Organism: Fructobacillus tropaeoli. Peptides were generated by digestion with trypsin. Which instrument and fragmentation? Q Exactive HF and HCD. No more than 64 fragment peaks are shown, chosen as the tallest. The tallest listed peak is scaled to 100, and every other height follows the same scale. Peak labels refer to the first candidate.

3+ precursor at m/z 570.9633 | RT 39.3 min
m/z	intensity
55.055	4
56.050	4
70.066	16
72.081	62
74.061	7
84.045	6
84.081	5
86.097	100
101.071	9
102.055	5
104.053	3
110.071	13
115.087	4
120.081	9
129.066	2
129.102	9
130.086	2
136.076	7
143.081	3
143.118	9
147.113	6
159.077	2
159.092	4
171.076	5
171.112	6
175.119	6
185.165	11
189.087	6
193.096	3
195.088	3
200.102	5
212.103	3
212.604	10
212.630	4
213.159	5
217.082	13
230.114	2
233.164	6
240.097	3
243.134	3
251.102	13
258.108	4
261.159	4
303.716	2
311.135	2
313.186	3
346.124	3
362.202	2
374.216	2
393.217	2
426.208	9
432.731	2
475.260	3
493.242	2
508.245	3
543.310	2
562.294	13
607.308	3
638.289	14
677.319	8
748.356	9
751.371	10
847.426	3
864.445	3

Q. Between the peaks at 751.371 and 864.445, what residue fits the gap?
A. Subtraction gives 113.074, which matches the residue mass of leucine or isoleucine (L/I) (113.084).

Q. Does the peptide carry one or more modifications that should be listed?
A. None to report.

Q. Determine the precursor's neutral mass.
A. Using (m/z − 1.00728) × 3, the mass is 1709.868 Da.

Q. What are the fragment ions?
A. y1 +R at 175.119 | y3 +QA at 374.216 | y4 +T at 475.260 | y5 +S at 562.294 | y6 +D at 677.319 | y7 +A at 748.356 | y8 +V at 847.426 | b4 at 426.208 | b6 +PD at 638.289 | b7 +I at 751.371 | b8 +L at 864.445 | b8²⁺ at 432.731 | b6-NH3²⁺ at 311.135 | VA-CO internal at 143.118 | ST-H2O internal at 171.076 | VA internal at 171.112 | LV-CO internal at 185.165 | ST internal at 189.087 | QA internal at 200.102 | TQ-H2O internal at 212.103 | LV internal at 213.159 | TQ internal at 230.114 | imm(P) at 70.066 | imm(V) at 72.081 | imm(T) at 74.061 | imm(Q-NH3) at 84.045 | imm(L/I) at 86.097 | imm(Q) at 101.071

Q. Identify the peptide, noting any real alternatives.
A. RPGDPDILVADSTQAR (99%)
Probably co-isolated: TDEWVDM[+15.9949]VK, 2+, precursor 569.76. Ions: y1 at 147.113 | b2 at 217.082 | b3 at 346.124 | y3 at 393.217 | y4 at 508.245 | y5 at 607.308